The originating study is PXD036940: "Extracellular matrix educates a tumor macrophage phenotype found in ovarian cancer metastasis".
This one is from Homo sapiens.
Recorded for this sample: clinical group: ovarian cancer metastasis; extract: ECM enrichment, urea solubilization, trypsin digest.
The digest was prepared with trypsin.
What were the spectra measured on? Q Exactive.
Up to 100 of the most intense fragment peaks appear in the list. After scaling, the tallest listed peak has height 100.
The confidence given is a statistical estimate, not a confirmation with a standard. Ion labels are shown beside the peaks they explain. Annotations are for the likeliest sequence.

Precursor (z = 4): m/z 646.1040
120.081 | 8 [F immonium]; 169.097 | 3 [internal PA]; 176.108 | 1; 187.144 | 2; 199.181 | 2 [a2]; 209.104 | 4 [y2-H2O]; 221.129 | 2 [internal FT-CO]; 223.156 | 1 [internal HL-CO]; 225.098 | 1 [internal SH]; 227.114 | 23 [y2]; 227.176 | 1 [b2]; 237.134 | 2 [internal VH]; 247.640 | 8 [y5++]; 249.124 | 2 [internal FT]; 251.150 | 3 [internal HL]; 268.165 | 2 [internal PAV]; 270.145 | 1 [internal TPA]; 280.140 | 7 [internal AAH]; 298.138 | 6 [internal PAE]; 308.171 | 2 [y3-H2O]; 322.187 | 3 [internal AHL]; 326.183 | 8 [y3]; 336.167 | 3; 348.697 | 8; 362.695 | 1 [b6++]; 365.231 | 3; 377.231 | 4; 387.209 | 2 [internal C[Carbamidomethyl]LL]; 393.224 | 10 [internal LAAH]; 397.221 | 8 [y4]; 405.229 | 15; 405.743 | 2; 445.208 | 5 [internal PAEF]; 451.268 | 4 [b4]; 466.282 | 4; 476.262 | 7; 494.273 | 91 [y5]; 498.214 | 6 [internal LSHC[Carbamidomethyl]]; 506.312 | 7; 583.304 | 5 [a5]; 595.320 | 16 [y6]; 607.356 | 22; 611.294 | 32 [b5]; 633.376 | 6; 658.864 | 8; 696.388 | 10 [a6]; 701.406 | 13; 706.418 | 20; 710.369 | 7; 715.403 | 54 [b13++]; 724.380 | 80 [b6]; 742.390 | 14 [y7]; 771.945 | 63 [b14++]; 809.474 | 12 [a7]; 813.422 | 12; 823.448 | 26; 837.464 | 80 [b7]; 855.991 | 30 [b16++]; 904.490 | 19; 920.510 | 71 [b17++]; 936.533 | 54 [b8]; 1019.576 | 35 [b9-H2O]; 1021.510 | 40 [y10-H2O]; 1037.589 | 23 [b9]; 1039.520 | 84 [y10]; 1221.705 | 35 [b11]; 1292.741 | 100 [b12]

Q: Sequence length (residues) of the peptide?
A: Number of residues: 24.

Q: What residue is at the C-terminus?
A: Alanine, symbol A.

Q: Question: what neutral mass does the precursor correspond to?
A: Using (m/z − 1.00728) × 4, the mass is 2580.387 Da.

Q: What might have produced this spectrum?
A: LLSHC[Carbamidomethyl]LLVTLAAHLPAEFTPAVHA
Certainty: very high, 99%